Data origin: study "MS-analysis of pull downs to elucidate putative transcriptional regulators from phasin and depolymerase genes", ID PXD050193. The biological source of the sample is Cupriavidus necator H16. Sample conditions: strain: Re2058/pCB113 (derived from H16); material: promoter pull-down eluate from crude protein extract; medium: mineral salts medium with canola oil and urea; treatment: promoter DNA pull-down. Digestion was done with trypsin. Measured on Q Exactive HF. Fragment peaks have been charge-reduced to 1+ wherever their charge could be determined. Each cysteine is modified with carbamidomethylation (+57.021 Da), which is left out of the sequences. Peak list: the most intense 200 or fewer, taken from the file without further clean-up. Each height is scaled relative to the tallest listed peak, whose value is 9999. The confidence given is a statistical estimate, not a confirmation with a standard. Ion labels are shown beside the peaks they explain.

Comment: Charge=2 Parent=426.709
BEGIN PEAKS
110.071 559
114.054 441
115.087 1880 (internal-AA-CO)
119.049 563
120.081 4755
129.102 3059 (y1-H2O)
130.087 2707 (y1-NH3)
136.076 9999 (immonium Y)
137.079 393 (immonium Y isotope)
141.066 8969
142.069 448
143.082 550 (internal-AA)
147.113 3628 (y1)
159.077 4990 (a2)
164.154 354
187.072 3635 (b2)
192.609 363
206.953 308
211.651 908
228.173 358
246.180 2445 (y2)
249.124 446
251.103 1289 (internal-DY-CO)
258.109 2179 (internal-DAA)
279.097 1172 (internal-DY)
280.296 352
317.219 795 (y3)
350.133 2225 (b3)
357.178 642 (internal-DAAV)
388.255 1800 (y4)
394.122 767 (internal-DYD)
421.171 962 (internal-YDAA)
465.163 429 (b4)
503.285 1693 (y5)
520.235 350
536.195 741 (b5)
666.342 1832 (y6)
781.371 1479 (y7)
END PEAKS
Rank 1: ADYDAAVK
Conf.: 0.99
Modified residues: none | Cleavages seen: 7 of 7 | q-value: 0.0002 | From protein: Conserved hypothetical periplasmic protein (H16_B0584, Q0K3P3) | Protein positions: 42-49 | Species: Cupriavidus necator | Measured neutral mass: 851.403 Da | Residues whose order the peaks leave open: none